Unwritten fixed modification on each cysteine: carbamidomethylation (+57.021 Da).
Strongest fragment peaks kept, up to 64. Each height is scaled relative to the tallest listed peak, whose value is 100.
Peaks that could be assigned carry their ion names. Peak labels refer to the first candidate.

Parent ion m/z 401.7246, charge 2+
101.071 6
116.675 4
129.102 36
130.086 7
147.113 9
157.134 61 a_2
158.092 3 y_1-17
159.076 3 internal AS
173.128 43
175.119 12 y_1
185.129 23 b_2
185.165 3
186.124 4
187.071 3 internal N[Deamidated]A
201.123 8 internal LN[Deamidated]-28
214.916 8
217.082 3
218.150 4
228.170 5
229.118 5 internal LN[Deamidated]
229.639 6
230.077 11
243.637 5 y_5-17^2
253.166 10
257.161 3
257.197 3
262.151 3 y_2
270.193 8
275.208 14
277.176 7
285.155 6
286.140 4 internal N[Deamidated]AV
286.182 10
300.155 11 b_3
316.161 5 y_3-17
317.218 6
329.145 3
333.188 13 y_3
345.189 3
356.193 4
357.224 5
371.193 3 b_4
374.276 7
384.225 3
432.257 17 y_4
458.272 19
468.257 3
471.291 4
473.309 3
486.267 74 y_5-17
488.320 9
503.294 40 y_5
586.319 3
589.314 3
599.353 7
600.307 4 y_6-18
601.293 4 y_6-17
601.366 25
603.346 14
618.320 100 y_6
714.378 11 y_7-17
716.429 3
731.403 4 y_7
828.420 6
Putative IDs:
1) ALN[Deamidated]AVASR (secure)
Modified residues: deamidation on N3; Molecular formula: C33H59N11O12; Theoretical neutral mass: 801.4345 Da; Precursor error: +0.2 ppm; Share of listed intensity explained: 55%; Bond coverage: 7 of 7; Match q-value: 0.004; Neutral mass: 801.435 Da

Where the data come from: Enzyme: trypsin. These spectra were measured on Q Exactive HF.